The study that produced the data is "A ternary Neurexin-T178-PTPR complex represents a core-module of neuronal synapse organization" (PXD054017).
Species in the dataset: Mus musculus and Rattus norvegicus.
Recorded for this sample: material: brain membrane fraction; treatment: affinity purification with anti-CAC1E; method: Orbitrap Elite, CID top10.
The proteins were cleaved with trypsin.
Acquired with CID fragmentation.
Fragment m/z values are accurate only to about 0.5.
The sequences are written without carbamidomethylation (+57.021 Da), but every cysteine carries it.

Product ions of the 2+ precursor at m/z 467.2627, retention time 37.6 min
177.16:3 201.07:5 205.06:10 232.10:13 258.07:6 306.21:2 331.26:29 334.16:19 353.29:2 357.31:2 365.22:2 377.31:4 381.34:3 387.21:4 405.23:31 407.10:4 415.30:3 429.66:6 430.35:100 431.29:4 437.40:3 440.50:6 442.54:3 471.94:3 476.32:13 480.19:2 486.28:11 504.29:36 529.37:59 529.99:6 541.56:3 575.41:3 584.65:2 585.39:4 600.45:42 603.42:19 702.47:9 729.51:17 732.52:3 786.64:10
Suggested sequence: FGEAVVVGR - very high
Elemental formula: C42H68N12O12
Mass error: +3.1 ppm
Matched intensity: 88%
Cleavages seen: 7 of 8
Precursor neutral mass: 932.511 Da
Order not shown by the fragments: G8-R9
What each peak is: a2 (177.16) | b2 (205.06) | y2 (232.10) | a3 (306.21) | y3 (331.26) | b3 (334.16) | y7++ (365.22) | a4 (377.31) | b4-H2O (387.21) | b4 (405.23) | y4 (430.35) | y4 M+1 (431.29) | a5 (476.32) | b5-H2O (486.28) | b5 (504.29) | y5 (529.37) | a6 (575.41) | b6-H2O (585.39) | y6 (600.45) | b6 (603.42) | b7 (702.47) | y7 (729.51) | y8 (786.64)